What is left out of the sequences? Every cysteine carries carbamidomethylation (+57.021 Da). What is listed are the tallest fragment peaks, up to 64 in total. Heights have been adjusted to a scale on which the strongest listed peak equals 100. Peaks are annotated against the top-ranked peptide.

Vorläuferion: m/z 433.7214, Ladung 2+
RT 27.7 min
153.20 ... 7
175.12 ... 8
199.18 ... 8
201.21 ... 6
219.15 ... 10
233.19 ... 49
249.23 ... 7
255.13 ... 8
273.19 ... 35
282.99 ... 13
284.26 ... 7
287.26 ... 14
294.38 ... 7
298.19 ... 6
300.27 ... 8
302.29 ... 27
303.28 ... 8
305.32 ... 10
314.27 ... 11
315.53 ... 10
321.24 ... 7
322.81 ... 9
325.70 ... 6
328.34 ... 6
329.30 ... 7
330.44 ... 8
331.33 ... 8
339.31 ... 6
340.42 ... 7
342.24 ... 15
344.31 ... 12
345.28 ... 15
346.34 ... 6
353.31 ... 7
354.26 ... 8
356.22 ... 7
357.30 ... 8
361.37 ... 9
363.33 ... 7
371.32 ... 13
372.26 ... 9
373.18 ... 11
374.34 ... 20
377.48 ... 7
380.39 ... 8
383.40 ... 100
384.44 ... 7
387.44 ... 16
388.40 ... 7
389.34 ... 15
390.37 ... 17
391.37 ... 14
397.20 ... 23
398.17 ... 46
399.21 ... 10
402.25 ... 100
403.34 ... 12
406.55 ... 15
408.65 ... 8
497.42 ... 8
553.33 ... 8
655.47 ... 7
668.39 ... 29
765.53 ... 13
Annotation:
- 153.20: y1+ +K[Label:13C(6)]
- 339.31: y2+ +W
- 553.33: y4+ +DV
- 668.39: y5+ +D
- 765.53: y6+ +P
- 383.40: y6++
- 199.18: b2+ +TP
- 314.27: b3+ +D
- 321.24: y2-H2O+
Putative peptide: TPDDVWK[Label:13C(6)] (0.95)
Formula: C33[13C]6H57N9O13; Calculated monoisotopic mass: 865.4277 Da; Error: +0.6 ppm; Protein match: Zinc-regulated transporter 1 (ZRT1, P32804); Location: 23-29; Precursor neutral mass: 865.428 Da

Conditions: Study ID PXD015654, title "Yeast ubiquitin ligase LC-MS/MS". In terms of species, the sample is from Saccharomyces cerevisiae. Experimental condition: material: cells; medium: synthetic complete medium (SILAC light/heavy); time: early logarithmic phase. The sample was digested using trypsin. Acquisition: CID on LTQ Orbitrap Velos. Fragment m/z values are accurate only to about 0.5.